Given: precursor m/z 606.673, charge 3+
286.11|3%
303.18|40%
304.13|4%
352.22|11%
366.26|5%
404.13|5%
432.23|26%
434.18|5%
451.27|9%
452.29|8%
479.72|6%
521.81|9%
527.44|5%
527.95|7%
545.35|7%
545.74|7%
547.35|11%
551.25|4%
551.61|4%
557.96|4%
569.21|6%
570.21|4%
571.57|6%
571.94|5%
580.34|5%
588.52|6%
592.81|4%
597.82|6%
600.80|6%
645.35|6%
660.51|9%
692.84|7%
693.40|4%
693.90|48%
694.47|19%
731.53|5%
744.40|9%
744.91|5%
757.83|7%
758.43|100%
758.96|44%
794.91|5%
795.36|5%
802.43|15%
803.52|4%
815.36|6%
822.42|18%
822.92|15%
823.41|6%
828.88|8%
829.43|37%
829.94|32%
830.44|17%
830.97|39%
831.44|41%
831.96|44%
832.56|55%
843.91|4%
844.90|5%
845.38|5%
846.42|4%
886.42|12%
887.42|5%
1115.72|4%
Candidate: [+304.2071]-ELIAAIAERDEQR (0.99)
Mods: a TMTpro tag on the N-terminus
Formula: C71[13C]7H133N21[15N]2O26
Calculated mass: 1816.9968 Da
Share of listed intensity explained: 43%
Cleavages seen: 9 of 12
Precursor neutral mass: 1816.997 Da
Labelled peaks: 286.11 y2-17; 303.18 y2; 352.22 y5^2; 432.23 y3; 434.18 b1; 547.35 y4 or b2; 660.51 b3; 692.84 y12^2; 693.90 b10^2; 731.53 b4; 758.43 b11^2; 802.43 b5; 803.52 b5 13C; 822.42 b12^2; 832.56 y6; 886.42 y7-17; 887.42 y7-17 13C; 1115.72 b8

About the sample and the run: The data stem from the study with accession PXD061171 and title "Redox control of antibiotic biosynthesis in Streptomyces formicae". Sample source (organism): Streptomyces formicae. Sample conditions: material: whole-cell biomass; medium: SFM agar; time: 5 days growth. For digestion, trypsin was used. Peptides were fragmented with CID and the spectra were recorded on Orbitrap Eclipse. Fragments were measured at unit resolution, so match them within 0.5 m/z.